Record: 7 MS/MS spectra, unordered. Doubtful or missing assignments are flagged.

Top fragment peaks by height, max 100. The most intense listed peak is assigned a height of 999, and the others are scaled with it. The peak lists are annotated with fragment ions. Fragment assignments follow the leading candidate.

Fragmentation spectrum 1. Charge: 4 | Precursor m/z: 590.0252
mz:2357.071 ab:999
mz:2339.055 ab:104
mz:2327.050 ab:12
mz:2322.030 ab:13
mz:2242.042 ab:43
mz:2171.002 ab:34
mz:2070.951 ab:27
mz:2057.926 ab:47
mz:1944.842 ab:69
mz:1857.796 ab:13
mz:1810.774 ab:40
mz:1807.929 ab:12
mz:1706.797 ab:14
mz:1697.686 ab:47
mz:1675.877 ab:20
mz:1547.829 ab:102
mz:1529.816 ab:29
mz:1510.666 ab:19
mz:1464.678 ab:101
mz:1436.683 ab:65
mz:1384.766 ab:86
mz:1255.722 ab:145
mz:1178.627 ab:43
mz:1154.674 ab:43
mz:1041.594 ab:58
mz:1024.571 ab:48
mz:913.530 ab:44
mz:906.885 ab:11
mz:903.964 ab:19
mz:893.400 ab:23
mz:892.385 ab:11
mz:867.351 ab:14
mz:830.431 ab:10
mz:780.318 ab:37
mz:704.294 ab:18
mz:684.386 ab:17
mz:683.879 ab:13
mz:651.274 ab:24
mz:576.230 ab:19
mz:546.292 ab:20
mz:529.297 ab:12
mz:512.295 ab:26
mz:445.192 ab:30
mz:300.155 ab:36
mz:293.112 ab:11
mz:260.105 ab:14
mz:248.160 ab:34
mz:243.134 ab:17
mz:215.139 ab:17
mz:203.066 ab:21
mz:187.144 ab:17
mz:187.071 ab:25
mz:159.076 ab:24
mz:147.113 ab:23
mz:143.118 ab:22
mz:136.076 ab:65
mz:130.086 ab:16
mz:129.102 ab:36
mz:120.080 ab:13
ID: unidentified

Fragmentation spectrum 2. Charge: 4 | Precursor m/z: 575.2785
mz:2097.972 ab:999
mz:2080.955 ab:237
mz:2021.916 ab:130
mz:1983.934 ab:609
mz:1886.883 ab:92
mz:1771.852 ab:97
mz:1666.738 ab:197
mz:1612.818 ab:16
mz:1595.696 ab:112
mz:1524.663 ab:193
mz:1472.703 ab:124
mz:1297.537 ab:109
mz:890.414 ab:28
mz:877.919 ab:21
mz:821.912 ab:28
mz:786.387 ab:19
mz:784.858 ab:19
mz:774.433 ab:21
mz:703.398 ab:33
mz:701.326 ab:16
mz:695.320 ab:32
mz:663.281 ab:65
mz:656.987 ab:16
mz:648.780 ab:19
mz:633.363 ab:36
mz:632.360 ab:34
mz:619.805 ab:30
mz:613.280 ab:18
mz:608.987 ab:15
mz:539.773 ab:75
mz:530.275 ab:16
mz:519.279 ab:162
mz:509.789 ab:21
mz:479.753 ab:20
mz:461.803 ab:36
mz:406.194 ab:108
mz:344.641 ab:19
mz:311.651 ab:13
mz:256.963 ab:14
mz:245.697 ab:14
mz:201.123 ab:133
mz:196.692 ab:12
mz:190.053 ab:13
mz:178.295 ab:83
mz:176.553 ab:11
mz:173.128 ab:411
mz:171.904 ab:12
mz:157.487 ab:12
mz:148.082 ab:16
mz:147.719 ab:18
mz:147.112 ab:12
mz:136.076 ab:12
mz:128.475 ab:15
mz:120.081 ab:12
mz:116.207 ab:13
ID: no confident match

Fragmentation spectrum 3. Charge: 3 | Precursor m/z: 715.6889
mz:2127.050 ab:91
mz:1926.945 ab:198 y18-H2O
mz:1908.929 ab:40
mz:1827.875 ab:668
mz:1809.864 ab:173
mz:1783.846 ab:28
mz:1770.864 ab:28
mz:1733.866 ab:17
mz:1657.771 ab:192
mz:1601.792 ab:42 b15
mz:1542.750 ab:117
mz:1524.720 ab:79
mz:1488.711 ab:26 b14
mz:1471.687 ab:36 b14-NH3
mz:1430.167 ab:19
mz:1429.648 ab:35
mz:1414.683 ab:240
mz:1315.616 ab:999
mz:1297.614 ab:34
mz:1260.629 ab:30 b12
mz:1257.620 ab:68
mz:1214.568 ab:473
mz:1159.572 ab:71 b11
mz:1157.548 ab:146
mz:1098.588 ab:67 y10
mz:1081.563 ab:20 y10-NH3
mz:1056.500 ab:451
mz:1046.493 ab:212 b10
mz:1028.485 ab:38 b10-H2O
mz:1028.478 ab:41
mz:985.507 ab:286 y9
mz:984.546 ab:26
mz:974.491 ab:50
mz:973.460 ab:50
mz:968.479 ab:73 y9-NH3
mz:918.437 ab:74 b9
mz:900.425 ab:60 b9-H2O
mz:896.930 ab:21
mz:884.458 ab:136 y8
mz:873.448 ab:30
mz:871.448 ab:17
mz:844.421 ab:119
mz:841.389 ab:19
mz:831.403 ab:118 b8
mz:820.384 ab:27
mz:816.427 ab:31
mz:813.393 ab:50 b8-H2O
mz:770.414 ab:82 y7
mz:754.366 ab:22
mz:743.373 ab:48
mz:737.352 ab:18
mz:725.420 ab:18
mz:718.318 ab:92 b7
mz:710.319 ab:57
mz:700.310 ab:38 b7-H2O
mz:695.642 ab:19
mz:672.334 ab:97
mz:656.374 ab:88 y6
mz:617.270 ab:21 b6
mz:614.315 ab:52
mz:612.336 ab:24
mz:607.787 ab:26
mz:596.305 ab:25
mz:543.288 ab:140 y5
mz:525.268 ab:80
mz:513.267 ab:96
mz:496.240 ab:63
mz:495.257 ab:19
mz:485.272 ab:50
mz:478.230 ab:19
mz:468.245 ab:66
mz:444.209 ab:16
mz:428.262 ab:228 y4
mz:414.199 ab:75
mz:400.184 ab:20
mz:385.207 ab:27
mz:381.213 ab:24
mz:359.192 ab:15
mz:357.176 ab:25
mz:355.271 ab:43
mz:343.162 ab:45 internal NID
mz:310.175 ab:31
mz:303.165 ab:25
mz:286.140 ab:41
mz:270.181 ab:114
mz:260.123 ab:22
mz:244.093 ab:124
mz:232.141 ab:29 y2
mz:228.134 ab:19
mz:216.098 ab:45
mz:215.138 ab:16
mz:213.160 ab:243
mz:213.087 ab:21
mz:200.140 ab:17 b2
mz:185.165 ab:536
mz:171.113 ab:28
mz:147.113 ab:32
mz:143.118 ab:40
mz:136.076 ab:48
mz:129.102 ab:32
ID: KAC(+57.02)ADATLSQITNNIDPVGR picked at isotope +1 (0.90)
Modified residues: carbamidomethylation on C3 | Source protein: Guanine nucleotide-binding protein G(I)/G(S)/G(T) subunit beta-1 (GNB1, P62873) | Order taken from the database: K1-A2, C3-A6, P17-V18, G19-R20

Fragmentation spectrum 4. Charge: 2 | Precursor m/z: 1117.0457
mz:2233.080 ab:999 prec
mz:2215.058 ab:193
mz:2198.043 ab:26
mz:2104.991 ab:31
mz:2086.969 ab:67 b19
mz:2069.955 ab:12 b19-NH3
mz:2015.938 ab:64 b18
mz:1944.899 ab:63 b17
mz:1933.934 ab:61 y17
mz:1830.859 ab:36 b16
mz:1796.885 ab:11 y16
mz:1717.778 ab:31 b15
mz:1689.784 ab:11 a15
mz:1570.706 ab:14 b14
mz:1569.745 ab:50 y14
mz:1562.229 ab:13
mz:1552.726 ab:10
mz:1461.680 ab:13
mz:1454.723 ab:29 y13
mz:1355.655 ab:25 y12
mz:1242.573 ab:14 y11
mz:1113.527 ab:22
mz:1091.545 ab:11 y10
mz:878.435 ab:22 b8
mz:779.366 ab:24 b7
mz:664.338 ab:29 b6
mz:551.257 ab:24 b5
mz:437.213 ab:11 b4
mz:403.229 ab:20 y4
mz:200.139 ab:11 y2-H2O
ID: LGEHNIDVLEGNEQFINAAK + a sodium ion in place of a proton (+21.982 Da) (site open) (0.90)
Source protein: Trypsin (P00761)

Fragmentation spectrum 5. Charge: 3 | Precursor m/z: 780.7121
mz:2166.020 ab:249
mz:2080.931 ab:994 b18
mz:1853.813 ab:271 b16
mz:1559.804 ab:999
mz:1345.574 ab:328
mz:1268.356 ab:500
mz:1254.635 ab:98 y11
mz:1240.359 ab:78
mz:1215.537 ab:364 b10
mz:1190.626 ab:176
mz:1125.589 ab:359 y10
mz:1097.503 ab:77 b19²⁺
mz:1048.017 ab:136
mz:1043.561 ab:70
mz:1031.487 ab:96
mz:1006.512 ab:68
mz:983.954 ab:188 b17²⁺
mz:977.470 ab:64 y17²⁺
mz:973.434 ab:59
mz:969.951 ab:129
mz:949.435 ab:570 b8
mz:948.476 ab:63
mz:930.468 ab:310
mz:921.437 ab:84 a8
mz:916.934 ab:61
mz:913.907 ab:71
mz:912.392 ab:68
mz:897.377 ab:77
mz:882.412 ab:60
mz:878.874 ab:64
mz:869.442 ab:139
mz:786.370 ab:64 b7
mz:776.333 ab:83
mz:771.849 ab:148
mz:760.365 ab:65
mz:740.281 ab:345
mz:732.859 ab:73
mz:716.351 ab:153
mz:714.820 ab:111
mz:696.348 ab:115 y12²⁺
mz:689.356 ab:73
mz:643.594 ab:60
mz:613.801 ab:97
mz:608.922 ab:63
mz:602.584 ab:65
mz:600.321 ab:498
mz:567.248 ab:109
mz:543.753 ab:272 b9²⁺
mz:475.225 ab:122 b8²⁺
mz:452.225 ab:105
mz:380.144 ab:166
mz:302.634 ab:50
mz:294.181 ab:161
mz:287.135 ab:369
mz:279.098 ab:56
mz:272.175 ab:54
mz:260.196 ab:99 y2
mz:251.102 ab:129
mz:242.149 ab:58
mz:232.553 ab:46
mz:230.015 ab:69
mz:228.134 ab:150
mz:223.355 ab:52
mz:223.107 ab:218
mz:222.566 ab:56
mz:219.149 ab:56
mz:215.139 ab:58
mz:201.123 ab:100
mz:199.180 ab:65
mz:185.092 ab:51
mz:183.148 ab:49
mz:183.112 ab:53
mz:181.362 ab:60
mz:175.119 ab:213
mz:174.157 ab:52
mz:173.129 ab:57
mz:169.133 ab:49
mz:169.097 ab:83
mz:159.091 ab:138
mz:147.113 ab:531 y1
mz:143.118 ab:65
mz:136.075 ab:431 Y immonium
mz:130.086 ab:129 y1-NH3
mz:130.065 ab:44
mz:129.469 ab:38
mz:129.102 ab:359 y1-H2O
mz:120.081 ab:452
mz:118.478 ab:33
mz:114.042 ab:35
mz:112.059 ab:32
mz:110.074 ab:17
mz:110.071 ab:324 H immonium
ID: TREGNDLYHEMIESGVINLK plus a sodium ion in place of a proton (+21.982 Da), site not determined (0.40)

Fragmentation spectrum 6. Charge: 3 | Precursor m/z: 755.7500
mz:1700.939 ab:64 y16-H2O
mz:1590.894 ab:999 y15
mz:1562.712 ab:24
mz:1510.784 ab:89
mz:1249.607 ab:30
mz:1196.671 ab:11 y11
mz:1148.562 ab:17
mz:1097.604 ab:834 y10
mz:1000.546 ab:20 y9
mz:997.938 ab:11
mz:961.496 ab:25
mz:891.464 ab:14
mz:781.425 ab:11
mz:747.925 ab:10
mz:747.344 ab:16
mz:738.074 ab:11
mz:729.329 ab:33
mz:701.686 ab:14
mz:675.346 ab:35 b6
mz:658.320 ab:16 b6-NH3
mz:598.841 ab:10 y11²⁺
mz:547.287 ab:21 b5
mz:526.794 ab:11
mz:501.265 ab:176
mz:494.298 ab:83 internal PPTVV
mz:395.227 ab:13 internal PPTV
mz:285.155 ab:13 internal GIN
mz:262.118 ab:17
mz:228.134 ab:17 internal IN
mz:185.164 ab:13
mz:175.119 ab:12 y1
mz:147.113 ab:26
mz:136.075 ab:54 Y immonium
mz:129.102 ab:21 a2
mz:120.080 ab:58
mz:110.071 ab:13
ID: VGINYQPPTVVPGGDLAK(+57.02)VQR (0.25); else VGINYQPPTVVPGGD(+57.02)LAKVQR (0.15)

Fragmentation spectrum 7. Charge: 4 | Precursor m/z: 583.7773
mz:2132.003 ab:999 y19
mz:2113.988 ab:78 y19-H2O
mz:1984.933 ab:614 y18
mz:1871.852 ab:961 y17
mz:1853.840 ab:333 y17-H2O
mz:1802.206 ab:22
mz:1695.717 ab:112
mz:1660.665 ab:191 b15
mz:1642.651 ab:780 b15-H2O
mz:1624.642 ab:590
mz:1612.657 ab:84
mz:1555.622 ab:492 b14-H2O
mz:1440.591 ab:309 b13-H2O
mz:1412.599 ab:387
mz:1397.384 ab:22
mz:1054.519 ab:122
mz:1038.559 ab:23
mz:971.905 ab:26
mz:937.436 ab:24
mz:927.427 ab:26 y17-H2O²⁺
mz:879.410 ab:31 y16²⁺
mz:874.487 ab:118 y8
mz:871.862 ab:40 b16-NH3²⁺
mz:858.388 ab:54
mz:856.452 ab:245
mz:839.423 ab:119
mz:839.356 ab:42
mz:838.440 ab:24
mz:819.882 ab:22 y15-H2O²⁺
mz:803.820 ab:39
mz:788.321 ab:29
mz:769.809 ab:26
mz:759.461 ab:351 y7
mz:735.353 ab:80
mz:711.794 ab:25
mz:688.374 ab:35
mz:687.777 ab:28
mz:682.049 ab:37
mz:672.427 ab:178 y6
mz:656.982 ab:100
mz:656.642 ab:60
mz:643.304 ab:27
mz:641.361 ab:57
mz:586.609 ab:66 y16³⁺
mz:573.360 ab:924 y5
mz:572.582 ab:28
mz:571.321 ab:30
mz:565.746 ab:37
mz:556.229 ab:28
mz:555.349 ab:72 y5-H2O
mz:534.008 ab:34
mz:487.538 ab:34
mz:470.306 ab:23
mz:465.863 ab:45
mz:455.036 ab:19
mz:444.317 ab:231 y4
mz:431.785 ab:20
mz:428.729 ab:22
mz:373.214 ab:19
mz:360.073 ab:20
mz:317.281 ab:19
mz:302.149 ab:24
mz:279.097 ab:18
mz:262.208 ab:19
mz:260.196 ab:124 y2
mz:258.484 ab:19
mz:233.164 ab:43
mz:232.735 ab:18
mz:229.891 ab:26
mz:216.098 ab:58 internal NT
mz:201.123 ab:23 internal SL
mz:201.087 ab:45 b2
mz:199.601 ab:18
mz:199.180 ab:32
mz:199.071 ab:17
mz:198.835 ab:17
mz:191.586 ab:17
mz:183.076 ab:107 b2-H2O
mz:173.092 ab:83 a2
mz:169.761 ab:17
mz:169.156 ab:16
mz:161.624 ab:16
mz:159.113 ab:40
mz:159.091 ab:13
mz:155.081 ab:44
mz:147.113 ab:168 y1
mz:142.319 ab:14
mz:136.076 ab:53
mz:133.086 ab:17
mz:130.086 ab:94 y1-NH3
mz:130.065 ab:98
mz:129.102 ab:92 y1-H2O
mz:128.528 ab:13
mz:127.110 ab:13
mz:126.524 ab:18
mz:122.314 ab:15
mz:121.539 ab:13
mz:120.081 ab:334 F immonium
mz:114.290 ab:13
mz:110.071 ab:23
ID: EAFLNTEDKGDSLDSVEALIK with a calcium ion in place of two protons (+37.947 Da); the site is not settled (0.90)
Source protein: Spectrin alpha chain, non-erythrocytic 1 (SPTAN1, Q13813)

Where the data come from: Sample: Homo sapiens. Protease: trypsin. MS/MS acquired on Orbitrap Fusion Lumos. Processing: isotope clusters collapsed and converted to charge 1; other peaks left as measured.